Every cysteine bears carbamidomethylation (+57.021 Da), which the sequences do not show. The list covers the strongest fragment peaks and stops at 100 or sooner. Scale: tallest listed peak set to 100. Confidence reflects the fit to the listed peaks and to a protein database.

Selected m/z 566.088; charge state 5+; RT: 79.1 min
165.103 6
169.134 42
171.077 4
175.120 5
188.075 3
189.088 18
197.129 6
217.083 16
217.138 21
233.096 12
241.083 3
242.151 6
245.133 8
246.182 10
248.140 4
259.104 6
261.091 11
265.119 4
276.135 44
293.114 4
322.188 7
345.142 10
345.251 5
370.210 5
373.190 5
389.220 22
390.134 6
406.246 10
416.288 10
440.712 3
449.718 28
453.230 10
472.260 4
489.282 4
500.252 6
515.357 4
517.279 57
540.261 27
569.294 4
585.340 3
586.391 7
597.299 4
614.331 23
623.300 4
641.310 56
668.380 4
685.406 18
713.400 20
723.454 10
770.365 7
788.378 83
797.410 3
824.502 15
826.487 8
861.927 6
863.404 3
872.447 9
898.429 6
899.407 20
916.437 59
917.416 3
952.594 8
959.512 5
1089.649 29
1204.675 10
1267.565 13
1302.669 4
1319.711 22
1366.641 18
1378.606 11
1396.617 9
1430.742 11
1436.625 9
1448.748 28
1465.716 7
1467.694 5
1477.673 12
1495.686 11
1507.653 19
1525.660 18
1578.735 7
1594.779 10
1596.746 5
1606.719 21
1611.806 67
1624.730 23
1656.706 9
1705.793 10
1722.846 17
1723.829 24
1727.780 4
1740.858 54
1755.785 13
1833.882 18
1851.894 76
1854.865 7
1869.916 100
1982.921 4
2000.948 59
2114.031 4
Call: FQLQPVLMEEYEDDHKTHAVAVVK 99%
PTMs: none
Monoisotopic mass: 2825.4058 Da
Bonds covered: 21 of 23
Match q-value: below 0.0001
Residues whose order the peaks leave open: F1-Q2, V23-K24
Labelled peaks:
* 246.182 = y2
* 345.251 = y3
* 416.288 = y4
* 515.357 = y5
* 586.391 = y6
* 723.454 = y7
* 824.502 = y8
* 952.594 = y9
* 1089.649 = y10
* 1204.675 = y11
* 1319.711 = y12
* 1448.748 = y13
* 1611.806 = y14
* 1740.858 = y15
* 1869.916 = y16
* 2000.948 = y17
* 2114.031 = y18
* 276.135 = b2
* 389.220 = b3
* 517.279 = b4
* 614.331 = b5
* 713.400 = b6
* 826.487 = b7
* 1430.742 = y13-H2O
* 1594.779 = y14-NH3
* 797.410 = y14-H2O²⁺
* 1722.846 = y15-H2O
* 1723.829 = y15-NH3
* 861.927 = y15-H2O²⁺
* 1851.894 = y16-H2O
* 1982.921 = y17-H2O
* 500.252 = b4-NH3
* 597.299 = b5-NH3
* 248.140 = a2
* 489.282 = a4
* 685.406 = a6
* 169.134 = internal PV-CO
* 197.129 = internal PV
* 217.138 = internal LM-CO
* 233.096 = internal ME-CO
* 242.151 = internal QL
* 245.133 = internal LM
* 261.091 = internal ME
* 265.119 = internal EY-CO
* 293.114 = internal EY
* 370.210 = internal QLQ
* 390.134 = internal MEE

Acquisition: The study traces how sperm conjugation evolved across arthropods and uses comparative proteomics of spermatostyles (sperm conjugate structures) from true bugs to test for molecular convergence with beetles. Spermatostyles pooled from several males were prepared in two replicate samples per species, each split into four gel slices. Sample details: organism: Cuerna striata; material: spermatostyles (pooled from several males); extract: SDS-PAGE gel slice, in-gel tryptic digest; fraction: gel slice 2. Cleavage enzyme: trypsin. Recorded on Orbitrap Fusion Lumos.